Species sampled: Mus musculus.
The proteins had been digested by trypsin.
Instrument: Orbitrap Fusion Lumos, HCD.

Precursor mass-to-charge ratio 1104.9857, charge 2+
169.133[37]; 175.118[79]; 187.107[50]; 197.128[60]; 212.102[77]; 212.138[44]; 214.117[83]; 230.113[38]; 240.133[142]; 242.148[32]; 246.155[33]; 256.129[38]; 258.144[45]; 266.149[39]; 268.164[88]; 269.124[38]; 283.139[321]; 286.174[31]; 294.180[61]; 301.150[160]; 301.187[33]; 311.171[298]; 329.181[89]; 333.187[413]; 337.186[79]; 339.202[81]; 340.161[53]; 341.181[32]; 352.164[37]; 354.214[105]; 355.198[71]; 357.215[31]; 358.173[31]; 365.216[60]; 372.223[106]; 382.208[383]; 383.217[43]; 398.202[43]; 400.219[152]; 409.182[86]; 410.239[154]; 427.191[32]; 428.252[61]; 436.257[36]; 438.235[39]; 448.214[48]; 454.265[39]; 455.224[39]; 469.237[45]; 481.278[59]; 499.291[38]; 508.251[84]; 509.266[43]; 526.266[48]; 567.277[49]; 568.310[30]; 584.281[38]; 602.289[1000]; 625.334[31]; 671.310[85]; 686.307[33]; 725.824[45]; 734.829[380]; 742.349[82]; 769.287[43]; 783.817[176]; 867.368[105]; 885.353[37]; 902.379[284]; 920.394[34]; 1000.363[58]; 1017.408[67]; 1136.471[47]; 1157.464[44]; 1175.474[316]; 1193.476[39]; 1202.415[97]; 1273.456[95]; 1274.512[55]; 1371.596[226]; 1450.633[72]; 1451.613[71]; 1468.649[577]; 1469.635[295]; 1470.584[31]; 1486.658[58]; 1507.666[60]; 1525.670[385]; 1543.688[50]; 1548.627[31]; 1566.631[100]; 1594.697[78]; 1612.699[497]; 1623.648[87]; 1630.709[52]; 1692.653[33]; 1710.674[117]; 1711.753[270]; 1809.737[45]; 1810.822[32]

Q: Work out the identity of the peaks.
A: 602.289 [y6] | 1468.649 [y15-H3PO4] | 1612.699 [y17-H3PO4] | 333.187 [y3] | 1525.670 [y16-H3PO4] | 382.208 [b5-H2O] | 734.829 [y15-H3PO4^2] | 283.139 [b4-H2O] | 1175.474 [y12-H3PO4] | 902.379 [y9-H3PO4] | 1711.753 [y18-H3PO4] | 1371.596 [y14-H3PO4] | 783.817 [y15^2] | 301.150 [b4] | 400.219 [b5] | 240.133 [int. ASV-H2O] | 1710.674 [y17] | 372.223 [a5] | 1566.631 [y15] | 1202.415 [y11] | 1273.456 [y12] | 329.181 [int. AASV] | 268.164 [int. PVA] | 1623.648 [y16] | 671.310 [y7-H3PO4] | 214.117 [b3] | 742.349 [y8-H3PO4] | 175.118 [y1] | 212.102 [int. AAS-H2O] | 355.198 [int. PVAS] | 1017.408 [y10-H3PO4] | 294.180 [int. PPV] | 197.128 [int. PV] | 365.216 [int. PPVA] | 481.278 [b6-H2O] | 1000.363 [y9] | 187.107 [int. SV] | 567.277 [int. PPVASD] | 448.214 [y4] | 1809.737 [y18] | 258.144 [int. ASV] | 769.287 [y7] | 584.281 [y6-H2O] | 230.113 [int. AAS] | 499.291 [b6] | 169.133 [int. PV-CO] | 686.307 [y14-H3PO4^2] | 1692.653 [y17-H2O] | 246.155 [y2] | 1810.822 [y19-H3PO4] | 341.181 [int. VSGP] | 625.334 [b8-H2O] | 1548.627 [y15-H2O] | 286.174 [int. SVV] | 357.215 [int. ASVV] | 568.310 [b7-H2O]

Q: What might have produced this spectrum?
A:
1. AAASVVSGPPVASDC(+57.02)AS(+79.97)PGDSAR (very high)